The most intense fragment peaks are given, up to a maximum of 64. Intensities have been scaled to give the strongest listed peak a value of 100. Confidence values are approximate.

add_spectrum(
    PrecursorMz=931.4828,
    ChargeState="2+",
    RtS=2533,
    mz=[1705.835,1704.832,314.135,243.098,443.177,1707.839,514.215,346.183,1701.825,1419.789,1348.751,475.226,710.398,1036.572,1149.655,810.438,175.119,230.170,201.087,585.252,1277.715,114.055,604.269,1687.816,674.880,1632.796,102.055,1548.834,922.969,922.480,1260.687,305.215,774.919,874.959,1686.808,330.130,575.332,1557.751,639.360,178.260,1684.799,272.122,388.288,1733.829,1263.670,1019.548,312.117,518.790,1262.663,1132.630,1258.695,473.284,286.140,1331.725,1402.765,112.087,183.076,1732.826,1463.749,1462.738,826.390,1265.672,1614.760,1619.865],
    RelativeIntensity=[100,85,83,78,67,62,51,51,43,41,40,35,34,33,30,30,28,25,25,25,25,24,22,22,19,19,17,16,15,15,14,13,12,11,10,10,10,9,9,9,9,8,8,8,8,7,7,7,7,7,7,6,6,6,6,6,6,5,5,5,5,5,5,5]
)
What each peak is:
175.12 → y1
346.18 → y3
475.23 → y4
604.27 → y5
1036.57 → y6
1149.66 → y7
575.33 → y7(2+)
1277.72 → y8
639.36 → y8(2+)
1348.75 → y9
674.88 → y9(2+)
1419.79 → y10
710.40 → y10(2+)
1548.83 → y11
774.92 → y11(2+)
1619.87 → y12
810.44 → y12(2+)
874.96 → y13(2+)
114.06 → b1
243.10 → b2
314.14 → b3
443.18 → b4
514.22 → b5
585.25 → b6
826.39 → b8
1258.70 → b9
1019.55 → y6-NH3
1132.63 → y7-NH3
1260.69 → y8-NH3
1331.73 → y9-NH3
1402.77 → y10-NH3
286.14 → a3
922.48 → precursor-H2O(2+)
922.97 → precursor-NH3(2+)
183.08 → internal EA-H2O
201.09 → internal EA
272.12 → internal AEA
312.12 → internal EAE-H2O
330.13 → internal EAE
102.06 → Imm-E
112.09 → Imm-R-NH3
305.22 → intact tag
Candidate: [Acetyl]-AEAEAAQLK[TMTpro]EEGNR [99%]
PTMs: acetylation on the N-terminus and a TMTpro tag on K9; Chemical formula: C71[13C]7H129N21[15N]2O29; Precursor mass error: +0.4 ppm; Bond coverage: 12 of 13; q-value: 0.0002; Protein: Protein unc-45 homolog B (Unc45b, Q8CGY6); Protein positions: 2-15; Protein's organism: Mus musculus; Stretches of unproven order: G12-N13

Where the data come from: Organism of origin: Mus musculus. Conditions of this sample: material: heart. The sample was digested using trypsin. The peptide ions were fragmented by HCD; the mass spectrometer was Orbitrap Fusion Lumos.